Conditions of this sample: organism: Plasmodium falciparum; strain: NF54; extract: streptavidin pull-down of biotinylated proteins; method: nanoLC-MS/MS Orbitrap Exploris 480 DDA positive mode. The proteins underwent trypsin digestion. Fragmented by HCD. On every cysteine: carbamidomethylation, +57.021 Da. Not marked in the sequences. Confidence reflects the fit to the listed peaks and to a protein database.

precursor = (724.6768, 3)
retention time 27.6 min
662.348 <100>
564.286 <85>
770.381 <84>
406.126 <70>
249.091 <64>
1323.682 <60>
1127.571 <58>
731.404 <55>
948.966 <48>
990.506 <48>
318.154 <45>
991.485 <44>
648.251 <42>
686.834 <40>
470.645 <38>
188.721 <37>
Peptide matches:
* M[Oxidation]EENLSEPVHCVSLNEIR (fairly high, 90%)
Modified residues: oxidation on M1; Elemental formula: C89H146N26O33S2; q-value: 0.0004; Measured neutral mass: 2171.009 Da; Order not shown by the fragments: M1-E3, N4-L5, S6-E7, P8-V9, C11-V12, S13-R18
Annotated peaks:
- 249.091: a2
- 406.126: b3
- 564.286: y9(2+)
- 662.348: y11(2+)
- 731.404: y6
- 770.381: y13(2+)
- 990.506: y8
- 1127.571: y9
- 1323.682: y11